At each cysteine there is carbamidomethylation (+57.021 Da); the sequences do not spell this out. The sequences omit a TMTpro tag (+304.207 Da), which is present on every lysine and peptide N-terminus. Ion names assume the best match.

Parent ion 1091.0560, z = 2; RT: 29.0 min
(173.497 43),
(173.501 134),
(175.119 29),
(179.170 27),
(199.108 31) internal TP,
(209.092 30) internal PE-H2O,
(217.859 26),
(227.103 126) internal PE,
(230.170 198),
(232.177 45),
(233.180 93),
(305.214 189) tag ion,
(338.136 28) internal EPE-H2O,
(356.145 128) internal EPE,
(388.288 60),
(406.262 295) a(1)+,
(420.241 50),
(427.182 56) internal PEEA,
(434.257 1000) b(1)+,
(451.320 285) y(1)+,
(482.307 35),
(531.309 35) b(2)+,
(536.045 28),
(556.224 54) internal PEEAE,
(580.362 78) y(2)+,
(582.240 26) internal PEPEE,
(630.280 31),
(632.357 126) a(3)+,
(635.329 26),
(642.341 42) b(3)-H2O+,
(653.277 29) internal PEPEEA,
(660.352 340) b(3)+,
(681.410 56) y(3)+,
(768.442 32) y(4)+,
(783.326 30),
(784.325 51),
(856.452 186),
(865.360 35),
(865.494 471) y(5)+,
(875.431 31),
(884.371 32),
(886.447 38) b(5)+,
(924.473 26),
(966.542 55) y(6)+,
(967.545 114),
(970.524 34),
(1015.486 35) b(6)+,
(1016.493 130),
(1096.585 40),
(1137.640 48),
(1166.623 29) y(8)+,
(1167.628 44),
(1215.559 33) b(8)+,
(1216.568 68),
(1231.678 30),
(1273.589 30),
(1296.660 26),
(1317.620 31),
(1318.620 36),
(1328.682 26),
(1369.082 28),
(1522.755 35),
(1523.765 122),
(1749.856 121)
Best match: EPEPEEAETPSTEK - high
PTMs: only the fixed ones
Calculated monoisotopic mass: 2180.0982 Da
Precursor error: -0.3 ppm
Backbone bonds with an ion: 11 of 13
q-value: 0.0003
Observed mass: 2180.097 Da

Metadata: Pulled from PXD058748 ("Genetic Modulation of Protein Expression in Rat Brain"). The sample originates from Rattus norvegicus. Conditions of this sample: material: whole brain. Enzymatic digestion was performed using trypsin. Note that the data were acquired on Orbitrap Fusion with HCD fragmentation.